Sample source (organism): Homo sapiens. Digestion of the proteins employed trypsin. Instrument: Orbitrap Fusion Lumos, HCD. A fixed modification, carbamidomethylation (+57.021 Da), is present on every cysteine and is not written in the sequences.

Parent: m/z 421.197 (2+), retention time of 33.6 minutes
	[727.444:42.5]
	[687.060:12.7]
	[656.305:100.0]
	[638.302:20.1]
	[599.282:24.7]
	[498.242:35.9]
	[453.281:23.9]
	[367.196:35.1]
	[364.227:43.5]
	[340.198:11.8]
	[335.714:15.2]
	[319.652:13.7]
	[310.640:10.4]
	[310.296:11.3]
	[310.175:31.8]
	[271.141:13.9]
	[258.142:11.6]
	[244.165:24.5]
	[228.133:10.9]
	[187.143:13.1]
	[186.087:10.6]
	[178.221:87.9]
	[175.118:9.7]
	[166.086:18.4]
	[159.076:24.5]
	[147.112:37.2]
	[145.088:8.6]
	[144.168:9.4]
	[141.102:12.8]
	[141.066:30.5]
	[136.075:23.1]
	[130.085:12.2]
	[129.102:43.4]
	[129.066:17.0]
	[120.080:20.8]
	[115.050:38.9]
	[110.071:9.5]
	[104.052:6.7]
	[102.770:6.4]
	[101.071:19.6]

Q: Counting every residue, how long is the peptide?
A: It has 9 residues.

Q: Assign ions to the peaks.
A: 147.112 = y1+ +K | 310.175 = y2+ +Y | 367.196 = y3+ +G | 498.242 = y4+ +M | 599.282 = y5+ +T | 656.305 = y6+ +G | 115.050 = b2+ +GG | 186.087 = b3+ +A | 129.102 = y1-H2O+ | 130.085 = y1-NH3+ | 319.652 = y6-H2O++ | 101.071 = internal-GA-CO | 129.066 = internal-GA | 141.066 = internal-GT-H2O | 159.076 = internal-GT | 104.052 = imm(M) | 136.075 = imm(Y)

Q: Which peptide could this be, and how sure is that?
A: GGAGTMGYK 99%

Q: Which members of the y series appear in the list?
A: y1, y2, y3, y4, y5 and y6.

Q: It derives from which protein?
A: Protein LIAT1 (LIAT1, Q6ZQX7), residues 41 to 49.

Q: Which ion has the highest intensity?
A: m/z 656.305 represents y6+, namely the last 6 residues (GTMGYK), charge 1+.

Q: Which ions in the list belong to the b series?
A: b2 and b3.